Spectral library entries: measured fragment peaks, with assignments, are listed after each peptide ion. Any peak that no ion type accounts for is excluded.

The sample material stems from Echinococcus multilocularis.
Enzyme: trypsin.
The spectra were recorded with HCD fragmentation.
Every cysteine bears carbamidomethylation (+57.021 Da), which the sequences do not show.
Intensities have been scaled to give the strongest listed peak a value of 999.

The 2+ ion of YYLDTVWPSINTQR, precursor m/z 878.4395
136.076	498 (imm Y)
159.091	84 (imm W)
175.119	63 (y1)
201.124	30 (int TV)
217.082	42 (int DT)
249.160	56 (int YL-CO)
277.155	44 (int YL)
286.153	35 (y2-NH3)
299.139	524 (a2)
312.155	80 (int LDT-H2O)
327.134	296 (b2)
330.166	57 (int LDT)
392.182	84 (int YLD)
429.233	33 (int LDTV)
440.214	45 (b3)
518.268	73 (y4)
555.245	39 (b4)
638.281	28 (b5-H2O)
656.295	27 (b5)
718.381	64 (y6)
797.423	30 (y7-H2O)
798.415	43 (y7-NH3)
815.437	999 (y7)
983.507	30 (y8-H2O)
984.485	84 (y8-NH3)
1001.517	721 (y8)
1100.577	148 (y9)
1201.626	100 (y10)
1316.668	105 (y11)
1429.724	59 (y12)
Match probability: 99%

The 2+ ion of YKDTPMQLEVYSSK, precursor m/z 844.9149
129.102	999 (y1-H2O)
130.087	95 (y1-NH3)
136.076	323 (imm Y)
147.113	148 (y1)
234.145	129 (y2)
292.166	137 (b2)
321.178	139 (y3)
357.160	124 (int PMQ)
407.193	111 (b3)
484.239	139 (y4)
508.243	68 (b4)
583.311	103 (y5)
599.286	87 (int PMQLE)
698.354	52 (int PMQLEV)
712.362	113 (y6)
763.378	80 (y13++)
825.436	72 (y7)
1084.518	52 (y9)
1181.587	335 (y10)
1282.649	87 (y11)
1397.657	123 (y12)
Match probability: 99%

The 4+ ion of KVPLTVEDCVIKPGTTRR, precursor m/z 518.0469
173.129	450 (int TV-CO)
175.119	486 (y1)
201.124	202 (int TV)
210.160	145 (b2-H2O)
211.144	523 (b2-NH3)
215.139	102 (int LT)
228.170	190 (b2)
294.181	110 (int PLT-H2O)
312.192	229 (int PLT)
344.199	348 (y6++)
408.248	232 (y7++)
461.251	75 (y16++++)
464.790	334 (y8++)
504.179	80 (int VEDC)
514.322	135 (y9++)
594.338	568 (y10++)
643.343	107 (y11-NH3++)
651.851	364 (y11++)
670.362	201 (y6-NH3)
687.390	313 (y6)
707.362	141 (y12-H2O++)
716.373	762 (y12++)
765.904	495 (y13++)
807.418	141 (y14-H2O++)
816.431	999 (y14++)
872.970	417 (y15++)
Match probability: 99%